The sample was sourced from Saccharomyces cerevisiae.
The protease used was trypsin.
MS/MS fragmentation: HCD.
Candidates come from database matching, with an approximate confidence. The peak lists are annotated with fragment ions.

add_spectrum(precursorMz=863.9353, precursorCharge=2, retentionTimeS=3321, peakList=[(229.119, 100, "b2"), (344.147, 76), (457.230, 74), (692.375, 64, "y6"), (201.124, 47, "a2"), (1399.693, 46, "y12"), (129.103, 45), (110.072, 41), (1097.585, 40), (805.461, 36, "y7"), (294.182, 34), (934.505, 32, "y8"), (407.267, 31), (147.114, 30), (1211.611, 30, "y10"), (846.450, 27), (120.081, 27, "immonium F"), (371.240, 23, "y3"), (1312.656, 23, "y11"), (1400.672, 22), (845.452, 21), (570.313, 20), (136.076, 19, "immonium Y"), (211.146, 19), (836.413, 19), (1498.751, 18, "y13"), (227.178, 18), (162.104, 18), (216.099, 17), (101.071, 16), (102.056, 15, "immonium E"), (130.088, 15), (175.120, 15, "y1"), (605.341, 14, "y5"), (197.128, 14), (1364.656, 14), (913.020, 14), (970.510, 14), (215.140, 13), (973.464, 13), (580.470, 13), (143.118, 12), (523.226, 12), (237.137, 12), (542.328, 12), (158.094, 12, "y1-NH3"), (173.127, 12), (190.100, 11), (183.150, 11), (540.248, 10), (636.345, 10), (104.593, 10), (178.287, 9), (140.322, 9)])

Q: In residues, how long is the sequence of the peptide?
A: 15 amino acid residues.

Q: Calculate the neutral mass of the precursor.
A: Subtract 1.00728 from the m/z and multiply the result by 2: 1725.856 Da.

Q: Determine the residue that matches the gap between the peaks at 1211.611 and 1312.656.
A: The spacing of 101.045 matches threonine (T), whose residue mass is 101.048.

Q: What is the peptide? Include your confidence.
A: VEVSTNYEISFSPVR - 0.90

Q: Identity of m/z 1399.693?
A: The ion at m/z 1399.693 is y12, corresponding to the last 12 residues (STNYEISFSPVR), charge 1+.

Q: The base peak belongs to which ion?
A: The ion b2 accounts for m/z 229.119: the first 2 residues (VE), charge 1+.

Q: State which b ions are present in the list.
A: b2.